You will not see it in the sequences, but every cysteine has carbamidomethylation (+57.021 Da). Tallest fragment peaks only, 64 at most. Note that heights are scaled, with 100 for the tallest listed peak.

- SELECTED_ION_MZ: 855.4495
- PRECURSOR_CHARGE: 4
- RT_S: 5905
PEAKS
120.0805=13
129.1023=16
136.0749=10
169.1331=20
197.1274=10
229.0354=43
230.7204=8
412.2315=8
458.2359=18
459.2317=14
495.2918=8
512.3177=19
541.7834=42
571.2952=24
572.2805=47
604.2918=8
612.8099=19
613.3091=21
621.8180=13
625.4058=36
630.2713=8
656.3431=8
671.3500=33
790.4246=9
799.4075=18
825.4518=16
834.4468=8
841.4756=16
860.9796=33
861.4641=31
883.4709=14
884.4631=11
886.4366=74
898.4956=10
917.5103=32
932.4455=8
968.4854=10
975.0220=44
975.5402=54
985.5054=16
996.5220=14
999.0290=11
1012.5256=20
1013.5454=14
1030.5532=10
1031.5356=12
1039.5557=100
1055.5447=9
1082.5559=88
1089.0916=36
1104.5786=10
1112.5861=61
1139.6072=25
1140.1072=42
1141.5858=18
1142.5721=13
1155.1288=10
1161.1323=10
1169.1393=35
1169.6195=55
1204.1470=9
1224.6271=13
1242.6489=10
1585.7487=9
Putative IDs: no peptide assigned
Precursor neutral mass: 3417.769 Da

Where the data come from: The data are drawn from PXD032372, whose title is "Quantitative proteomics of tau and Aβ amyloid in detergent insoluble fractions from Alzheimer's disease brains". Species: Homo sapiens. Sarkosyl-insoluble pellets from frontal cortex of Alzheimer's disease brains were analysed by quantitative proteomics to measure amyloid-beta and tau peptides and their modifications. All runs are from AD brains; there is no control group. The protein sample was treated with Lys-N for digestion. Fragment spectra were generated by HCD and measured on Orbitrap Eclipse.